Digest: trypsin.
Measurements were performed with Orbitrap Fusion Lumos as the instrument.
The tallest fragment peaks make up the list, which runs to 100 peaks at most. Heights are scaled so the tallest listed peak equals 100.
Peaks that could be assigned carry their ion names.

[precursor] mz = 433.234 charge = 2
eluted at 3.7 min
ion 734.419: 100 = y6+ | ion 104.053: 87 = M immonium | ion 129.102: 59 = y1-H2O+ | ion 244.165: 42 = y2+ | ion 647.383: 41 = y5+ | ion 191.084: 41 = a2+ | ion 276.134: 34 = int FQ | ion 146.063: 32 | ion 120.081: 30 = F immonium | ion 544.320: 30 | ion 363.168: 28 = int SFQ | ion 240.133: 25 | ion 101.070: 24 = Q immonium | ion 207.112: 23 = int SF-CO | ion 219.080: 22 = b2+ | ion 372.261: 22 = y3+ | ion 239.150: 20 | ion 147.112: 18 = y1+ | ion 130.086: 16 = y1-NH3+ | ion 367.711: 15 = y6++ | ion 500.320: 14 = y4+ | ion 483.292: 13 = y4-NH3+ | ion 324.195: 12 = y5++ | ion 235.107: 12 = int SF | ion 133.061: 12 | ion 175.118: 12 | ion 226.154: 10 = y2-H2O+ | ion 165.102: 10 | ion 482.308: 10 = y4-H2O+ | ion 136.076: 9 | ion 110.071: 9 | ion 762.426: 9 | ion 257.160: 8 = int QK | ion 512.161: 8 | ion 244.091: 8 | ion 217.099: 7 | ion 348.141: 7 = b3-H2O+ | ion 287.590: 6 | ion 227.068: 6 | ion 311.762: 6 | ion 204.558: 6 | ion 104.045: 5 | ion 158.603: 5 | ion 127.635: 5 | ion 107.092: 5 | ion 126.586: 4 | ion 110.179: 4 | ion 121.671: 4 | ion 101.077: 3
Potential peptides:
1) MSFQKPK - very strong, 99%
Mods: none
Formula: C39H64N10O10S
Share of listed intensity explained: 73%
Cleavages seen: 6 of 6
Stretches of unproven order: none